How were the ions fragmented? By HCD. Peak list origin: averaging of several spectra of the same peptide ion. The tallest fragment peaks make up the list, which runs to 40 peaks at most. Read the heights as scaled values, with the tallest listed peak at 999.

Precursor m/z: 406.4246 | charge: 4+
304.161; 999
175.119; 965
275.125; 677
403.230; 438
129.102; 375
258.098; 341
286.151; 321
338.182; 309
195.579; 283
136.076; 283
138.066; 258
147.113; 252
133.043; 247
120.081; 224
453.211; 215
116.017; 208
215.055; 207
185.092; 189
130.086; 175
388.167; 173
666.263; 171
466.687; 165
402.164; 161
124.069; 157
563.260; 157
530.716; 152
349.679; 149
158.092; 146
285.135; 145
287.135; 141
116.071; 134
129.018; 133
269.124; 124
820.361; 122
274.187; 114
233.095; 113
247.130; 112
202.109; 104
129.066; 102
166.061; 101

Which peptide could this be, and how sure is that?
* HHN[+0.9840]EFHEQC[+57.0215]VER	0.99

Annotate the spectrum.
175.12 y1, 304.16 y2, 403.23 y3, 563.26 y4, 820.36 y6, 275.13 b2, 138.07 b2++, 195.58 b3++, 666.26 b5, 402.16 b6++, 466.69 b7++, 530.72 b8++, 158.09 y1-NH3, 286.15 y2-H2O, 287.14 y2-NH3, 247.13 a2, 285.14 internal-FH, 388.17 internal-QC[+57.0215]V, 120.08 immonium F, 133.04 immonium C(cam)

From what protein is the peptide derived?
NADPH-dependent 7-cyano-7-deazaguanine reductase (queF, Q46920), residues 224 to 235.

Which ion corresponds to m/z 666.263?
m/z 666.263: b5, the first 5 residues (HHNEF), charge 1+.

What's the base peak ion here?
The peak at m/z 304.161 is assigned to y2, which represents the last 2 residues (ER), charge 1+.